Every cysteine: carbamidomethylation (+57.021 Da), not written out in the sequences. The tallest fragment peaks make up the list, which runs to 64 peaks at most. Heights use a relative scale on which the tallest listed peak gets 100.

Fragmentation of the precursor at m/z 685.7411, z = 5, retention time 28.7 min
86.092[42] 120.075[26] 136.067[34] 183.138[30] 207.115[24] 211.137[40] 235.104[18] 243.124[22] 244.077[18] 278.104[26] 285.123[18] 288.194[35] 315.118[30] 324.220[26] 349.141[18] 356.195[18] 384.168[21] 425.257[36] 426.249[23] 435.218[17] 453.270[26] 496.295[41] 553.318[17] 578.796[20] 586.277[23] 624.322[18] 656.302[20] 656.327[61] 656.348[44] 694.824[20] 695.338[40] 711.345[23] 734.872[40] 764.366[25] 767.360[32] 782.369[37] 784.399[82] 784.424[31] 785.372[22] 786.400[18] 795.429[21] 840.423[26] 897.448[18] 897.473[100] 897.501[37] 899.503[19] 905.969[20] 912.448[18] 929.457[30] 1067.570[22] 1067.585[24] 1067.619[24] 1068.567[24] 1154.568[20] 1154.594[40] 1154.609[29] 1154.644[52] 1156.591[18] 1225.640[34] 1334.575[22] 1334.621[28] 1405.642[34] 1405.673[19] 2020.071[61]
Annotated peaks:
y3 425.257
b4-H2O 435.218
internal-PLLE 453.270
y4 496.295
b10++ 586.277
y5 656.327
b12-NH3++ 694.824
b6 695.338
internal-PHFLES 711.345
y13++ 734.872
b7-H2O 764.366
y6-NH3 767.360
b7 782.369
y6 784.399
y15-NH3++ 840.423
y7 897.473
b8 929.457
y9 1067.585
y10 1154.609
y11 1225.640
b11 1334.621
b12 1405.642
y18 2020.071
Candidates:
1) APHFLESFQNYAPLLEVNEASGLLQCAHLR, 99%
Modifications: only the fixed ones
Calculated monoisotopic mass: 3423.7034 Da
Precursor error: -10.0 ppm
Explained intensity: 46%
Residues whose order the peaks leave open: A1-E6, Q9-N10, P13-V17, N18-E19, G22-L23, H28-R30

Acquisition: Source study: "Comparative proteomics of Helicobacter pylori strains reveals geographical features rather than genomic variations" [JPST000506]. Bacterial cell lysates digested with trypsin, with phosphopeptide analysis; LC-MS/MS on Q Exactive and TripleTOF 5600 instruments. Experimental condition: organism: Helicobacter pylori. The peptides result from digestion with trypsin.